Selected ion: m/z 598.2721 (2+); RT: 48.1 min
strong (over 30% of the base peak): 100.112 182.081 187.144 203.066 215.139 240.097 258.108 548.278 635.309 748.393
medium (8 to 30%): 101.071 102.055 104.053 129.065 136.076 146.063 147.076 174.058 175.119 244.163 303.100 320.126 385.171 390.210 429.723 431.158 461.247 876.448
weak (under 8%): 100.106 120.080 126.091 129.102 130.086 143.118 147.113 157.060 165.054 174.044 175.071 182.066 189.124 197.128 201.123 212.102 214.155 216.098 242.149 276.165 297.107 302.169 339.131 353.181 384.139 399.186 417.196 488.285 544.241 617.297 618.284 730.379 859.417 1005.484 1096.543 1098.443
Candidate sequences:
* [+43.0058]-M[+15.9949]EQLSSANTR (99%)
Chemical formula: C45H78N16O20S
Theoretical neutral mass: 1194.5299 Da
Precursor error: -0.2 ppm
Share of listed intensity explained: 35%
Stretches of unproven order: none
Ions assigned:
101.071 → imm Q
102.055 → imm E
104.053 → imm M
175.119 → y1
276.165 → y2
390.210 → y3
429.723 → y8-H2O²⁺
461.247 → y4
548.278 → y5
617.297 → y6-H2O
618.284 → y6-NH3
635.309 → y6
730.379 → y7-H2O
748.393 → y7
859.417 → y8-NH3
876.448 → y8
1005.484 → y9

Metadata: Organism(s): Homo sapiens. Experimental condition: run type: fraction series; material: post-mortem brain tissue; clinical group: dementia; fraction: ERLIC fraction 08. The enzyme used for digestion was trypsin. The fragments were produced by HCD.